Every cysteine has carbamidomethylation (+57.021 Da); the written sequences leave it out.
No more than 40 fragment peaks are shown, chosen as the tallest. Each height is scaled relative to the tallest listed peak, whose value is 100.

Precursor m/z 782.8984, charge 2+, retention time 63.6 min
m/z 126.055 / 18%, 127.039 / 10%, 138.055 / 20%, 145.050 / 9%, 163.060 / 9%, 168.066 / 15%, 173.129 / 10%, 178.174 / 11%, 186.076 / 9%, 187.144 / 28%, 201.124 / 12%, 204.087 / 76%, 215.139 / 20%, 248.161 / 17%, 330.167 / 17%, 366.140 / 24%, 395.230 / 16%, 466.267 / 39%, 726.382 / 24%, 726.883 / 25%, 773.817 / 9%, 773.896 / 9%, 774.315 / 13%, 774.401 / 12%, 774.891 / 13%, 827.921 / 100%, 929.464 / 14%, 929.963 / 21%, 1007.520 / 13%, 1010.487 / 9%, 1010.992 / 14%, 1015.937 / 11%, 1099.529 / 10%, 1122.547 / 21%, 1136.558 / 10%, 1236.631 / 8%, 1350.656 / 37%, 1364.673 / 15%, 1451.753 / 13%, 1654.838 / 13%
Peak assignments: no ion series assigned
Best hit: unknown

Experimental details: Enzyme used for proteolysis: trypsin. Acquired on Orbitrap Fusion Lumos with HCD.